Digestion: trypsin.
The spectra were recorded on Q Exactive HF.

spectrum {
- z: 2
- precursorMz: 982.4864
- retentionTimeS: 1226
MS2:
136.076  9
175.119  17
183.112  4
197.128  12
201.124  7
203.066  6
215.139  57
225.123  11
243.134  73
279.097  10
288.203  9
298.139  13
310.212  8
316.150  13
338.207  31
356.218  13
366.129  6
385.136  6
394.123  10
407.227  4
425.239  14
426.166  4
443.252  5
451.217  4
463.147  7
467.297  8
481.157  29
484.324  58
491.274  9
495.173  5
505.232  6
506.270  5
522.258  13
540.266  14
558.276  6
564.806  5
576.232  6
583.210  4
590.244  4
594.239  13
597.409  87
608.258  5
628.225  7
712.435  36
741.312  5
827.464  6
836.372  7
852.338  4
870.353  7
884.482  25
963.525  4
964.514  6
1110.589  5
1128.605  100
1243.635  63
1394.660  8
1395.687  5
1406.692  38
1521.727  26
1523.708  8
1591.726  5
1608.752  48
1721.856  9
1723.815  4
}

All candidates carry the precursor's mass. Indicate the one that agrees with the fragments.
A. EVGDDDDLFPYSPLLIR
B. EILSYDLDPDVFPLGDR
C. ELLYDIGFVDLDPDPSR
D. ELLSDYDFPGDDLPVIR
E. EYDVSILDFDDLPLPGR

D
A count of matched b and y ions gives 2 for A, 8 for B, 5 for C, 20 for D and 2 for E.

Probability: 99%
What each peak is:
136.08,Y immonium
175.12,y1
183.11,int LS-H2O
197.13,int PV
201.12,int LS
203.07,int SD
215.14,a2
225.12,b2-H2O
243.13,b2
279.10,int DY
288.20,y2
298.14,int LSD-H2O
310.21,int LPV
316.15,int LSD
338.21,b3-H2O
356.22,b3
366.13,int SDY
385.14,int PGDD
394.12,int DYD
425.24,b4-H2O
426.17,int YDF
443.25,b4
467.30,y4-NH3
481.16,int SDYD
484.32,y4
491.27,y9^2+
540.27,b5-H2O
558.28,b5
564.81,y10^2+
597.41,y5
712.44,y6
827.46,y7
836.37,b7
884.48,y8
963.53,y9-H2O
964.51,y9-NH3
1110.59,y10-H2O
1128.61,y10
1243.64,y11
1406.69,y12
1521.73,y13
1591.73,y14-NH3
1608.75,y14
1721.86,y15